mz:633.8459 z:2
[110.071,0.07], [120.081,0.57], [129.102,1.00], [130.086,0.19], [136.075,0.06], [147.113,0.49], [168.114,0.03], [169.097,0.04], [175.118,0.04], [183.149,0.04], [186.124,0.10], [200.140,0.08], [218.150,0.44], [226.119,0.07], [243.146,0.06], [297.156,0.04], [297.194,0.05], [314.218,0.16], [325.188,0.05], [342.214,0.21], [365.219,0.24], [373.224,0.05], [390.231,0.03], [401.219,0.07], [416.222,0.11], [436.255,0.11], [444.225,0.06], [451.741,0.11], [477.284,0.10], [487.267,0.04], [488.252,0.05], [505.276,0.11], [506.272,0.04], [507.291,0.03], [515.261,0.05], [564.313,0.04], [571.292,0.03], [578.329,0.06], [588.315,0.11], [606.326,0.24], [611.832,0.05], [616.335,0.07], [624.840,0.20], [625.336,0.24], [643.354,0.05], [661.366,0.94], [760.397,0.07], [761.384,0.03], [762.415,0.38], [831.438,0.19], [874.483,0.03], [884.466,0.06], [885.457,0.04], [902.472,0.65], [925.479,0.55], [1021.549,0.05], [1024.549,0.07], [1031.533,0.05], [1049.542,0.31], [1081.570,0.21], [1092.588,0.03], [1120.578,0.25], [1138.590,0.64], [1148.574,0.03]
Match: KGGVYTPGAAFAK
P(correct): 0.99
Modifications: none
Molecular formula: C59H91N15O16
Mass error: +0.3 ppm
Bond coverage: 12 of 12
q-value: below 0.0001
Measured neutral mass: 1265.677 Da
Assignments:
y1-H2O	129.102
y7	661.366
b10	902.472
y12	1138.590
imm. F	120.081
y9	925.479
y1	147.113
y2	218.150
y8	762.415
b11	1049.542
b12	1120.578
precursor-NH3^2	625.336
y3	365.219
b6	606.326
y11	1081.570
b4	342.214
precursor-H2O^2	624.840
y1-NH3	130.086
b9	831.438
a4	314.218
b9^2	416.222
b6-H2O	588.315
b10^2	451.741
b5	505.276
y4	436.255
b2	186.124
a5	477.284
y2-H2O	200.140
b3-NH3	226.119
b8	760.397
y10	1024.549
b10-H2O	884.466
b3	243.146
imm. Y	136.075
a6	578.329
internal-PGAAF	444.225
b5-NH3	488.252
b4-NH3	325.188
internal-PGAAFA	515.261
b11-H2O	1031.533
a11	1021.549
b2-NH3	169.097
b5-H2O	487.267
y6	564.313
internal-PGAA	297.156
a12	1092.588
y5	507.291
a10	874.483
b2-H2O	168.114

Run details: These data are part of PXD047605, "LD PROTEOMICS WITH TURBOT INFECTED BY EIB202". This one is from Scophthalmus maximus. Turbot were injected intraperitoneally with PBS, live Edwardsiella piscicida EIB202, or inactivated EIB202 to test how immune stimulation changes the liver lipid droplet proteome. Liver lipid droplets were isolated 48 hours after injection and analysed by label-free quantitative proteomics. Conditions of this sample: material: liver lipid droplets; time: 48 hours post-injection; treatment: PBS injection (control). The sample was digested using trypsin. Acquisition: HCD on Q Exactive HF.